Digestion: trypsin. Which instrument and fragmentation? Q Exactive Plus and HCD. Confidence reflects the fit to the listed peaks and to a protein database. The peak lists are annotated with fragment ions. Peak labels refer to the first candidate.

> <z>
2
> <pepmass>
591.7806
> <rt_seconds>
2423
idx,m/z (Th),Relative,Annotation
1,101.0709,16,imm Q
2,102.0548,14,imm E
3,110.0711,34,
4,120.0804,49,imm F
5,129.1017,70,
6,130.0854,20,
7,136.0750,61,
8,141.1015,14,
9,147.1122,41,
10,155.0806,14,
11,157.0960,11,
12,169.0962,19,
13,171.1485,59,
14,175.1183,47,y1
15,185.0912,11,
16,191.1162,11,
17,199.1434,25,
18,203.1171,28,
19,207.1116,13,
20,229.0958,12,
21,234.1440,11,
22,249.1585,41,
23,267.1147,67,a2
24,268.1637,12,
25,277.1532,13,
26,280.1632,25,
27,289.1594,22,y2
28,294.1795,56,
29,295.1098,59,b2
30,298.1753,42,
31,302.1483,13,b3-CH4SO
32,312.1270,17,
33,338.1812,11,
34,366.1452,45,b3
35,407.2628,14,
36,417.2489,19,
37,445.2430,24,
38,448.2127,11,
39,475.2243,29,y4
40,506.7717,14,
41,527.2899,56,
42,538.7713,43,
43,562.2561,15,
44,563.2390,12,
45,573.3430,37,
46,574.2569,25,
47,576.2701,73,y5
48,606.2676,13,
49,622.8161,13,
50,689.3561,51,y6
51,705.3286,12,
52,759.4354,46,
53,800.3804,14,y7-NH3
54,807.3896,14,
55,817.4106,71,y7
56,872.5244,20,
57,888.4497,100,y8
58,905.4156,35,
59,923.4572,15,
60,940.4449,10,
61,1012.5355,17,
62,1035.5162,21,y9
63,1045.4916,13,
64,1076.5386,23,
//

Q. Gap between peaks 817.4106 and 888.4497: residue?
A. The step is 71.0391; alanine (A) has residue mass 71.0371 and matches it.

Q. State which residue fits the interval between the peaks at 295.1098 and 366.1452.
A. gap=71.0354; residue=alanine (A); residue mass=71.0371

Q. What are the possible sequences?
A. M[+15.9949]FAQITGENR
Match confidence: 0.99

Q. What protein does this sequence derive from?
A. GTP 3',8-cyclase (moaA, Q9KT81), residues 136 to 145.

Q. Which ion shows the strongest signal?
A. What appears at m/z 888.4497 is y8, namely the last 8 residues (AQITGENR), charge 1+.

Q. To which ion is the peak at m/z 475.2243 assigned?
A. The ion y4 gives the peak at m/z 475.2243; it corresponds to the last 4 residues (GENR), charge 1+.